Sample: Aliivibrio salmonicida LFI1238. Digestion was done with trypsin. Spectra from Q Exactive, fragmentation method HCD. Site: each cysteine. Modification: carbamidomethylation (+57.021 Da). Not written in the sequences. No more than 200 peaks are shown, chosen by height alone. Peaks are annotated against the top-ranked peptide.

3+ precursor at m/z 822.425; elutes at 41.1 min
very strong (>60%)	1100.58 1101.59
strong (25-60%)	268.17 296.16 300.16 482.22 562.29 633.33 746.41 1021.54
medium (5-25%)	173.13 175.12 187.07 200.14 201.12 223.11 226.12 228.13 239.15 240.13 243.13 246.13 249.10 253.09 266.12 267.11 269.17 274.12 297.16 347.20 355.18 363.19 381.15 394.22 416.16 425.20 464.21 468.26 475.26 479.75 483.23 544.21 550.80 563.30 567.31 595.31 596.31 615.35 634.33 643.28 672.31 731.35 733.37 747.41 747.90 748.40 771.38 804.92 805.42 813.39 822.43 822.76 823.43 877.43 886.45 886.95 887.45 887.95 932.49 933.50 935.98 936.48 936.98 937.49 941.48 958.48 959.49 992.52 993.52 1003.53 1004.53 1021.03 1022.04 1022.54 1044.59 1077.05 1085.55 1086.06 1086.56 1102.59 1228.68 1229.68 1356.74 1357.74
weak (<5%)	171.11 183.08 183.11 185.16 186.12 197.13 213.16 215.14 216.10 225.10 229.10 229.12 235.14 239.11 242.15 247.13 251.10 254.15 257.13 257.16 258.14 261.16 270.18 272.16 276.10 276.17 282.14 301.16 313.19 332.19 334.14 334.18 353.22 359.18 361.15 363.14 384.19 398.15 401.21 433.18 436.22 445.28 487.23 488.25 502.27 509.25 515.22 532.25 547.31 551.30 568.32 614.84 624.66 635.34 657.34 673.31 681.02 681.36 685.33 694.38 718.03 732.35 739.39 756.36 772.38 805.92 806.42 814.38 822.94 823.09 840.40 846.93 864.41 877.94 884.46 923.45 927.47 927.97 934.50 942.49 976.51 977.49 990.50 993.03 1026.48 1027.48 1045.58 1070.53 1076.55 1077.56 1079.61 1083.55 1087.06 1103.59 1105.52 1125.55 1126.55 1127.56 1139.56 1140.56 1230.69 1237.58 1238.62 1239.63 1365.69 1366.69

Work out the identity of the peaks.
175.12 -> y1 +R, 276.17 -> y2 +T, 347.20 -> y3 +A, 475.26 -> y4 +Q, 562.29 -> y5 +S, 633.33 -> y6 +A, 746.41 -> y7 +L, 932.49 -> y8 +W, 1003.53 -> y9 +A, 502.27 -> y9^2, 1100.58 -> y10 +P, 550.80 -> y10^2, 1228.68 -> y11 +K, 614.84 -> y11^2, 1356.74 -> y12 +Q, 747.41 -> y13^2 +H, 804.92 -> y14^2 +D, 886.45 -> y15^2 +Y, 935.98 -> y16^2 +V, 992.52 -> y17^2 +L, 1021.03 -> y18^2 +G, 1085.55 -> y19^2 +E, 183.08 -> b2 +(-17.03)-QA, 296.16 -> b3 +I, 425.20 -> b4 +E, 482.22 -> b5 +G, 595.31 -> b6 +L, 694.38 -> b7 +V, 1237.58 -> b11, 1365.69 -> b12 +K, 1083.55 -> y10-NH3, 877.94 -> y15-NH3^2, 927.47 -> y16-NH3^2, 1076.55 -> y19-H2O^2, 464.21 -> b5-H2O, 268.17 -> a3, 567.31 -> a6, 171.11 -> int GL, 185.16 -> int LV-CO, 187.07 -> int EG, 213.16 -> int LV, 215.14 -> int IE-CO, 216.10 -> int SQ, 225.10 -> int DH-CO, 243.13 -> int IE, 253.09 -> int DH, 254.15 -> int LAS-H2O, 257.16 -> int QK, 266.12 -> int HQ, 270.18 -> int GLV, 272.16 -> int LAS, 282.14 -> int IEG-H2O, 300.16 -> int IEG, 355.18 -> int PAW, 381.15 -> int DHQ, 394.22 -> int HQK, 416.16 -> int YDH, 468.26 -> int PAWL, 509.25 -> int DHQK, 515.22 -> int VYDH, 544.21 -> int YDHQ, 269.17 -> a3 iso1, 297.16 -> b3 iso1, 301.16 -> int IEG iso1, 483.23 -> b5 iso1, 551.30 -> y10^2 iso1, 563.30 -> y5 iso1, 568.32 -> a6 iso1, 596.31 -> b6 iso1, 615.35 -> y11^2 iso1, 634.33 -> y6 iso1, 635.34 -> y6 iso2, 747.90 -> y13^2 iso1, 748.40 -> y13^2 iso2, 805.42 -> y14^2 iso1, 805.92 -> y14^2 iso2, 806.42 -> y14^2 iso3, 886.95 -> y15^2 iso1, 887.45 -> y15^2 iso2, 887.95 -> y15^2 iso3, 927.97 -> y16-NH3^2 iso1, 933.50 -> y8 iso1, 934.50 -> y8 iso2, 936.48 -> y16^2 iso1, 936.98 -> y16^2 iso2, 937.49 -> y16^2 iso3, 993.03 -> y17^2 iso1, 993.52 -> y17^2 iso2, 1004.53 -> y9 iso1, 1021.54 -> y18^2 iso1, 1022.04 -> y18^2 iso2, 1022.54 -> y18^2 iso3, 1077.05 -> y19-H2O^2 iso1, 1077.56 -> y19-H2O^2 iso2, 1086.06 -> y19^2 iso1, 1086.56 -> y19^2 iso2, 1087.06 -> y19^2 iso3, 1101.59 -> y10 iso1, 1102.59 -> y10 iso2, 1103.59 -> y10 iso3, 1229.68 -> y11 iso1, 1230.69 -> y11 iso2, 1357.74 -> y12 iso1, 1366.69 -> b12 iso1

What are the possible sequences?
(-17.03)-QAIEGLVYDHQKPAWLASQATR (0.99)

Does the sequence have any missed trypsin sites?
None present.

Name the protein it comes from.
Exported pepdidase, putative zinc protease (VSAL_I0642, B6EGB2), residues 641 to 662.